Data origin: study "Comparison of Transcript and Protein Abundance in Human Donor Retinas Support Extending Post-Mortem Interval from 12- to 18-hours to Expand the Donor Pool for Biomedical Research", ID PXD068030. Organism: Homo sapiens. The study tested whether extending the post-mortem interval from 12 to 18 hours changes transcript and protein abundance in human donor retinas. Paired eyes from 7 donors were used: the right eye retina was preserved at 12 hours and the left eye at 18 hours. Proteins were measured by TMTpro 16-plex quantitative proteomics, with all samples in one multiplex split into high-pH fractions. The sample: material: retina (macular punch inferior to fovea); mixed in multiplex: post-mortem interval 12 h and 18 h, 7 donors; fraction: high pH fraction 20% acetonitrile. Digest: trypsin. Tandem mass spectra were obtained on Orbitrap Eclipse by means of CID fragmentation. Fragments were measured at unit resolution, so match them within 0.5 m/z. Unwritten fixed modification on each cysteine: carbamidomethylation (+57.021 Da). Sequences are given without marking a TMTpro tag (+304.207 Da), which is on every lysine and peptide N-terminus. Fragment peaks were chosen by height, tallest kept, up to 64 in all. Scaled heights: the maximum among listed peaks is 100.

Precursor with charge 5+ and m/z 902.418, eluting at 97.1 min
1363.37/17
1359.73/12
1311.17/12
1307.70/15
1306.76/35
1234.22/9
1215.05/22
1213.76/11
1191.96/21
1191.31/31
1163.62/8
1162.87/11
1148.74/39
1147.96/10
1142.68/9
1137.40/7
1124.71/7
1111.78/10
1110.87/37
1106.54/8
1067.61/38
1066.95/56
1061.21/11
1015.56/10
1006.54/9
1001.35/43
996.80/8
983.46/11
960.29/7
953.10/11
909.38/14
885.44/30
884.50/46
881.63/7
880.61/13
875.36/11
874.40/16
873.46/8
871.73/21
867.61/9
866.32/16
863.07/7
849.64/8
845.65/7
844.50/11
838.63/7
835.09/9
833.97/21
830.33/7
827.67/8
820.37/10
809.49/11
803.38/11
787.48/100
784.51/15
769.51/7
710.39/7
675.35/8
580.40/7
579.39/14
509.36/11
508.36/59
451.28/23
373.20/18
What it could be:
1) NTDNAWMETEAVNYHDETGEIMDNLMLEAGDDAGK [strong, 90%]
PTMs: only the fixed ones
Calculated mass: 4507.0387 Da
Explained intensity: 26%
Backbone bonds with an ion: 14 of 34
Protein's organism: Homo sapiens
Observed mass: 4507.054 Da
Residues the ladder does not order: N1-A5, E8-A11, V12-H15, D16-T18, G19-E20, M22-D23, N24-A29
Assignments: 451.28 = y1+; 508.36 = y2+; 509.36 = y2+ M+1; 579.39 = y3+; 769.51 = y12++; 784.51 = b11++; 803.38 = b5-NH3+; 809.49 = y5+; 820.37 = b5+; 866.32 = y6+; 1006.54 = b6+; 1124.71 = y28+++; 1137.40 = b7+; 1213.76 = b18++; 1215.05 = y20++; 1306.76 = b20++; 1363.37 = b21++